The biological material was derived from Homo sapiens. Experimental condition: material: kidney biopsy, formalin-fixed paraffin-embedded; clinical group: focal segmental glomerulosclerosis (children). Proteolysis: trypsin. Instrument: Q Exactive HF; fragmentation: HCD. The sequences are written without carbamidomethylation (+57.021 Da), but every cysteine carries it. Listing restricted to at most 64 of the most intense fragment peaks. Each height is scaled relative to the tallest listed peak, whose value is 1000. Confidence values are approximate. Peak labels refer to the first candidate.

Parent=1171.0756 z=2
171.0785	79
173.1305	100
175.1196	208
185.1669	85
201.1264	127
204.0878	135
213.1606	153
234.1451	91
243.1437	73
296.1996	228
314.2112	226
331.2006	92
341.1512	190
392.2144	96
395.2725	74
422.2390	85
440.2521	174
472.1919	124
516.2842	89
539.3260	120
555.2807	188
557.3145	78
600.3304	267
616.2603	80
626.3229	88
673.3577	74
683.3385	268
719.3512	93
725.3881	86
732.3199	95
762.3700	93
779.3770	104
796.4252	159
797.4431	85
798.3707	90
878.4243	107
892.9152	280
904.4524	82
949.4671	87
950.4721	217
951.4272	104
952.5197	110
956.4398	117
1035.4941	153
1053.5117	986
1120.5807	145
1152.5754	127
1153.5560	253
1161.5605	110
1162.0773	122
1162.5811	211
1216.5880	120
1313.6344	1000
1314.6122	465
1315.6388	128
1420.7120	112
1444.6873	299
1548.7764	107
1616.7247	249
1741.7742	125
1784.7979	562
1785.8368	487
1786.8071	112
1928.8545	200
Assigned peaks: y2 234.1451, y4 392.2144, y5 555.2807, y6 626.3229, y7 683.3385, y8 796.4252, y9 956.4398, y10 1053.5117, y11 1216.5880, y12 1313.6344, y13 1444.6873, y15 1616.7247, y17 1784.7979, y17(2+) 892.9152, y19 1928.8545, b2 213.1606, b3 314.2112, y10-H2O 1035.4941, b3-H2O 296.1996, b4-H2O 395.2725, b6-H2O 539.3260, a2 185.1669, prec-H2O(2+) 1162.0773, prec-NH3(2+) 1162.5811, int. VT-CO 173.1305, int. VT 201.1264, int. PAGDM 472.1919
Likeliest peptide: IVTVGSPAGDMPYPCLGAYGTSK 0.99
Modified residues: only the fixed ones
Chemical formula: C103H161N25O33S2
Theoretical neutral mass: 2340.1130 Da
Bonds covered: 16 of 22
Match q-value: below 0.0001
Source protein: 11-beta-hydroxysteroid dehydrogenase type 2 (HSD11B2, P80365)
Location: 214-236
Organism: Homo sapiens
Observed mass: 2340.137 Da